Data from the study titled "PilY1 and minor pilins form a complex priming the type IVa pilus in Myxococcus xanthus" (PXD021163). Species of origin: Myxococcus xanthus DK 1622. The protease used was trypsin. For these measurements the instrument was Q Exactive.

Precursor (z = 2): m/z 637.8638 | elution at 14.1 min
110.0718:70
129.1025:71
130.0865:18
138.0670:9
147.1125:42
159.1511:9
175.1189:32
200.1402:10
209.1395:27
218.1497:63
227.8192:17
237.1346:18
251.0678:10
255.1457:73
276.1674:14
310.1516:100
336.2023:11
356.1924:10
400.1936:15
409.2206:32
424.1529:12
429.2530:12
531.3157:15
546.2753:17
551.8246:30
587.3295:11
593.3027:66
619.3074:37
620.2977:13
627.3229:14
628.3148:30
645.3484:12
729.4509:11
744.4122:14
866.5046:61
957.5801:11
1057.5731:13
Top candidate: TAHVHVVLAEAK
Confidence: 0.99
Mods: none | Formula: C57H95N17O16 | Monoisotopic mass: 1273.7143 Da | Mass error: -1.0 ppm | Share of listed intensity explained: 64% | From protein: Large ribosomal subunit protein uL22 (rplV, Q1D770) | Organism: Myxococcus xanthus
Marked peaks: 110.0718 (H immonium), 129.1025 (y1-H2O), 130.0865 (y1-NH3), 147.1125 (y1), 200.1402 (y2-H2O), 209.1395 (int HV-CO), 218.1497 (y2), 237.1346 (int HV), 310.1516 (b3), 336.2023 (int VHV), 409.2206 (b4), 429.2530 (b8++), 531.3157 (y5), 546.2753 (b5), 551.8246 (y10++), 587.3295 (y11++), 645.3484 (b6), 729.4509 (y7), 744.4122 (b7), 866.5046 (y8), 1057.5731 (b10)